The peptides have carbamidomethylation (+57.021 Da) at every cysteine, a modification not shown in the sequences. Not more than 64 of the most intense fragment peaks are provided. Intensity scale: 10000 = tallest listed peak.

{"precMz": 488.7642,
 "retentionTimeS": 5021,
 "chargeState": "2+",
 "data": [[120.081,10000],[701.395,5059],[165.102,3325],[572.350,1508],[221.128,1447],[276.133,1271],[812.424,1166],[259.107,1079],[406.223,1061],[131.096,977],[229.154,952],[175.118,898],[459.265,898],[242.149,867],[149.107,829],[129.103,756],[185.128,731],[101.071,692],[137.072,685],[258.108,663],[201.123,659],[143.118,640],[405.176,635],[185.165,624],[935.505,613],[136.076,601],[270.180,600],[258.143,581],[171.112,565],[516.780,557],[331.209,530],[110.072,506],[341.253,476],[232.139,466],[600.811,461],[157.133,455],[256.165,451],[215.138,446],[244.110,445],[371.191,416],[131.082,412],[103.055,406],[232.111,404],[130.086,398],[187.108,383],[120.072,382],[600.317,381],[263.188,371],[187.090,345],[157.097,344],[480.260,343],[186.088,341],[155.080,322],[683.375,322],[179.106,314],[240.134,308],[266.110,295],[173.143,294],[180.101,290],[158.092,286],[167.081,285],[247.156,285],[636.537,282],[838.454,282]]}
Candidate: FQELQVGR
How sure: 99%
Elemental formula: C43H69N13O13 | Observed mass: 975.514 Da | Order taken from the database: F1-Q2
What each peak is: 175.118 y(1) | 232.139 y(2) | 331.209 y(3) | 459.265 y(4) | 572.350 y(5) | 701.395 y(6) | 276.133 b(2) | 405.176 b(3) | 158.092 y(1)-NH3 | 683.375 y(6)-H2O | 812.424 y(7)-NH3 | 406.223 y(7)-H2O^2+ | 259.107 b(2)-NH3 | 129.103 internal VG-CO | 157.097 internal VG | 242.149 internal LQ | 258.108 internal QE | 371.191 internal QEL | 101.071 Q immonium | 120.081 F immonium

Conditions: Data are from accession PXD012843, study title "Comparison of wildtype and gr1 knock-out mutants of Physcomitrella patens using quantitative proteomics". In terms of species, the sample is from Physcomitrium patens. Conditions of this sample: material: protonema; treatment: low light; mixed genotypes: wild type background (plastid roGFP2 sensor line) and gr1 knockout. For digestion, trypsin was used. The peptide ions were fragmented by HCD; the mass spectrometer was Q Exactive.